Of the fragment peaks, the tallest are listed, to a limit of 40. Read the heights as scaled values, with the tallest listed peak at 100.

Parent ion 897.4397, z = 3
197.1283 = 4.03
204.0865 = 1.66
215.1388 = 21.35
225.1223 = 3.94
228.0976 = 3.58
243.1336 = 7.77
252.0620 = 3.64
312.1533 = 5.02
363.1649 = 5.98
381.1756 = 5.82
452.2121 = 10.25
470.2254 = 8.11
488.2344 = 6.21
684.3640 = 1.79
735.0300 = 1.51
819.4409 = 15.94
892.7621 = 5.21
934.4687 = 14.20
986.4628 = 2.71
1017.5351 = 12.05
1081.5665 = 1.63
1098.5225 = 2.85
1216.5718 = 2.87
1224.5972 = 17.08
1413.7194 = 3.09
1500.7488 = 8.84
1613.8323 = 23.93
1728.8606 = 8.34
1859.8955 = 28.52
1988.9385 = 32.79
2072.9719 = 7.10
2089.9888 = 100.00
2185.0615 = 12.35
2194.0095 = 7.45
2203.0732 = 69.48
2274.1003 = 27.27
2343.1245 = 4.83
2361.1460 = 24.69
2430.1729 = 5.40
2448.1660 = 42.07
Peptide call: ELSSALTEMDISHKVDDSSGSIGRR
Conf.: secure, 99%
Modified residues: none
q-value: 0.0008
Organism: Nematostella vectensis
Residues whose order the peaks leave open: E1-L2, H13-D16, S18-R25
Peak labels: 819.4409 = y8 | 934.4687 = y9 | 1413.7194 = y13 | 1500.7488 = y14 | 1613.8323 = y15 | 1728.8606 = y16 | 1859.8955 = y17 | 1988.9385 = y18 | 2089.9888 = y19 | 2203.0732 = y20 | 2274.1003 = y21 | 2361.1460 = y22 | 2448.1660 = y23 | 1224.5972 = y23++ | 243.1336 = b2 | 488.2344 = b5 | 986.4628 = y18-NH3++ | 2072.9719 = y19-NH3 | 2185.0615 = y20-H2O | 2343.1245 = y22-H2O | 2430.1729 = y23-H2O | 225.1223 = b2-H2O | 312.1533 = b3-H2O | 470.2254 = b5-H2O | 215.1388 = a2

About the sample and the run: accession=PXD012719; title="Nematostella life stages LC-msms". The sample is from Nematostella vectensis. Proteins were subjected to digestion with trypsin. Instrument of acquisition: Q Exactive. Charge deconvolution was applied to those fragments whose charge was readable.